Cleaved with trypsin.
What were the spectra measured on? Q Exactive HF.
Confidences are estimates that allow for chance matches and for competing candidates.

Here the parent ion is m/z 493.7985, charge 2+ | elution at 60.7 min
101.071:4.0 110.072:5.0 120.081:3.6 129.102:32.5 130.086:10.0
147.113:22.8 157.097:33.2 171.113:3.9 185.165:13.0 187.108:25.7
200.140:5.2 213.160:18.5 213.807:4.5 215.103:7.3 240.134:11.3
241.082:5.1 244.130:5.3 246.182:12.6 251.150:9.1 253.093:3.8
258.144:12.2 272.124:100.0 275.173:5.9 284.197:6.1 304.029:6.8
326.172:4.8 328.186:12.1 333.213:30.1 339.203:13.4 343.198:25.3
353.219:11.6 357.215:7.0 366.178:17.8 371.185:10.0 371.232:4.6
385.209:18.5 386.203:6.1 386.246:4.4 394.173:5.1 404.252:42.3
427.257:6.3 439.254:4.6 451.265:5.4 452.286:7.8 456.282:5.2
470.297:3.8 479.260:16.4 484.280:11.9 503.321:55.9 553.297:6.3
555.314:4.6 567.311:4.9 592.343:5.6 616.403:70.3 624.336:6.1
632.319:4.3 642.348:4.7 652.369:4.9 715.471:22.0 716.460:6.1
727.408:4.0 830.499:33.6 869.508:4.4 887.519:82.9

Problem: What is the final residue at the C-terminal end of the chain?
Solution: Lysine, symbol K.

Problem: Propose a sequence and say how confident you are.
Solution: VGDVIVASVK
How sure: very strong

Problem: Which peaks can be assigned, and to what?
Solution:
| m/z | ion |
|---|---|
| 147.113 | y(1) +K |
| 246.182 | y(2) +V |
| 333.213 | y(3) +S |
| 404.252 | y(4) +A |
| 503.321 | y(5) +V |
| 616.403 | y(6) +I |
| 715.471 | y(7) +V |
| 830.499 | y(8) +D |
| 887.519 | y(9) +G |
| 157.097 | b(2) +VG |
| 272.124 | b(3) +D |
| 484.280 | b(5) +VI |
| 130.086 | y(1)-NH3 |
| 869.508 | y(9)-H2O |
| 129.102 | a(2) |
| 244.130 | a(3) |
| 456.282 | a(5) |
| 171.113 | int(VA) |
| 185.165 | int(VI-CO) |
| 187.108 | int(SV) |
| 213.160 | int(VI) |
| 215.103 | int(DV) |
| 240.134 | int(VAS-H2O) |
| 258.144 | int(VAS) |
| 284.197 | int(IVA) |
| 328.186 | int(DVI) |
| 357.215 | int(VASV) |
| 371.232 | int(IVAS) |
| 385.209 | int(GDVI) |
| 427.257 | int(DVIV) |